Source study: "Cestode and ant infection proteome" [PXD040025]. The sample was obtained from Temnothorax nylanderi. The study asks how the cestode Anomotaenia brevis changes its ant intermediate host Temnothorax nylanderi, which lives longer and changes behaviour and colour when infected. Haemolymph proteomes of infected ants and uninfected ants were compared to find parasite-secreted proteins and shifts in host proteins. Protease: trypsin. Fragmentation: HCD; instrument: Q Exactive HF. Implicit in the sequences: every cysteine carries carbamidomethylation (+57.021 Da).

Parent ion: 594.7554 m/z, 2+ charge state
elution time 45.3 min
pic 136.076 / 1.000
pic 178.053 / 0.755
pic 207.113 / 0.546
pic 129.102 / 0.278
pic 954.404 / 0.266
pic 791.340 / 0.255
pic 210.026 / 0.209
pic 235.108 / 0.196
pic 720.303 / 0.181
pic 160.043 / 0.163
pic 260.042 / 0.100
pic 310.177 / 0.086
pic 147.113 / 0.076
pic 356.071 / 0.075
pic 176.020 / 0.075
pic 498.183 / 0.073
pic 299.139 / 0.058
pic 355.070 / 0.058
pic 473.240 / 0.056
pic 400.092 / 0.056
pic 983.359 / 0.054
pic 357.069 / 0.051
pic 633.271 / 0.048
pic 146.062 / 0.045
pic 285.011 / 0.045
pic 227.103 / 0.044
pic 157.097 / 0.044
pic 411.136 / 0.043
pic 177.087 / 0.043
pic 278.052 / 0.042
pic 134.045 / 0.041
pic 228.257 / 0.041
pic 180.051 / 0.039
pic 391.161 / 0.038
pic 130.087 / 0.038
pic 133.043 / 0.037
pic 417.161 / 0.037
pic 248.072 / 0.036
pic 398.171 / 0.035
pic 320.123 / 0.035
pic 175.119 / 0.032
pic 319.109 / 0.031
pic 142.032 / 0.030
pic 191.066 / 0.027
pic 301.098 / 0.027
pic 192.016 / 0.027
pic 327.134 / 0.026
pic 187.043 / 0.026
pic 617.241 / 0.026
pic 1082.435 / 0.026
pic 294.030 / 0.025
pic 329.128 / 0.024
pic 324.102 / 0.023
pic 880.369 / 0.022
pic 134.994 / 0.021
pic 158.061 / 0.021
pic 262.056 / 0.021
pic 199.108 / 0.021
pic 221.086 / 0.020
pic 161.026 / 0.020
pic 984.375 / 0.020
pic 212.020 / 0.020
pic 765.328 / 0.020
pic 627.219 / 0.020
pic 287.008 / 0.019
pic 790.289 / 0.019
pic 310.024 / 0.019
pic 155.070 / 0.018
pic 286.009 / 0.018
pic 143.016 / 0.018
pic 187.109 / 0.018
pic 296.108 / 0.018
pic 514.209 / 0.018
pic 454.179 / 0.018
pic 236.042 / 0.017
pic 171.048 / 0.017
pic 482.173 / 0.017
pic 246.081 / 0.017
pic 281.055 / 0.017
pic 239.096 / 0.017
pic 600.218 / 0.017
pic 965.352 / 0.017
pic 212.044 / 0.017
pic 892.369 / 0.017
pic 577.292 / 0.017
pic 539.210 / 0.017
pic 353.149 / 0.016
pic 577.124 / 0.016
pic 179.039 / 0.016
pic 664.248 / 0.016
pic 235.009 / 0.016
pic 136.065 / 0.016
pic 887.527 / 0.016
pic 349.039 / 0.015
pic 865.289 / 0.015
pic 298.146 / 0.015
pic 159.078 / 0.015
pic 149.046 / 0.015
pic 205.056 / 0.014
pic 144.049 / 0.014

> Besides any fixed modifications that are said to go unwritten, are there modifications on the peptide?
No, none.

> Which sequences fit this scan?
* AYYASCYYK [0.99]

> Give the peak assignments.
129.102 [y(1)-H2O+]; 130.087 [y(1)-NH3+]; 133.043 [immonium C(cam)]; 136.076 [immonium Y]; 147.113 [y(1)+]; 159.078 [int. AS]; 207.113 [a(2)+]; 235.108 [b(2)+]; 248.072 [int. SC]; 296.108 [int. CY-CO]; 299.139 [int. YY-CO]; 301.098 [int. ASC-H2O]; 310.177 [y(2)+]; 319.109 [int. ASC]; 324.102 [int. CY]; 327.134 [int. YY]; 398.171 [b(3)+]; 411.136 [int. SCY]; 473.240 [y(3)+]; 482.173 [int. YASC]; 633.271 [y(4)+]; 720.303 [y(5)+]; 791.340 [y(6)+]; 954.404 [y(7)+]

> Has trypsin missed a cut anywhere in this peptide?
No, none.

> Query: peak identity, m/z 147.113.
The identity of the m/z 147.113 peak is y(1)+: the last residue (K), charge 1+.

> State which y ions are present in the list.
y1, y2, y3, y4, y5, y6 and y7.

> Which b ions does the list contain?
b2 and b3.